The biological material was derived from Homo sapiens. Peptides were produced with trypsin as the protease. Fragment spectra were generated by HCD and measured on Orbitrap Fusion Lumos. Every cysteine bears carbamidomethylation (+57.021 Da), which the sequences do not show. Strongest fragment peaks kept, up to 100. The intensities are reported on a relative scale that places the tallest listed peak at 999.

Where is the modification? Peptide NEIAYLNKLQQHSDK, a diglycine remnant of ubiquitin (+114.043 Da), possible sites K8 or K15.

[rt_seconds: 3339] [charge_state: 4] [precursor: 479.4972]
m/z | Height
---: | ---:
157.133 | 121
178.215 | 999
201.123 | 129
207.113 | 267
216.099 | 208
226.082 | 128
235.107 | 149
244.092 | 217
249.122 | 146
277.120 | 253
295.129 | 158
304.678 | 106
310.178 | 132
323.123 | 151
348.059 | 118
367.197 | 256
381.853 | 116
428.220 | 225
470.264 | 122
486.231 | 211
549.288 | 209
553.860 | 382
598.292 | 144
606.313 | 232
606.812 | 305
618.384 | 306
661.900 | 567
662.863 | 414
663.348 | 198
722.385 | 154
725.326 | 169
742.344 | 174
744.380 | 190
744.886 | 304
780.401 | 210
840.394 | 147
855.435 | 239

K8 is the site: NEIAYLNK(gg)LQQHSDK. ion(s): y4 at 486.231, y6 at 742.344 and y7 at 855.435 | fits: K8 | does not fit: K15.

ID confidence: 0.99
Peak annotations:
216.099,a2
226.082,b2-H2O
235.107,y4-NH3^2
244.092,b2
428.220,b4
486.231,y4
549.288,y8^2
606.313,y9^2
606.812,y9^2 M+1
662.863,y10^2
725.326,y6-NH3
742.344,y6
744.380,y11^2
744.886,y11^2 M+1
855.435,y7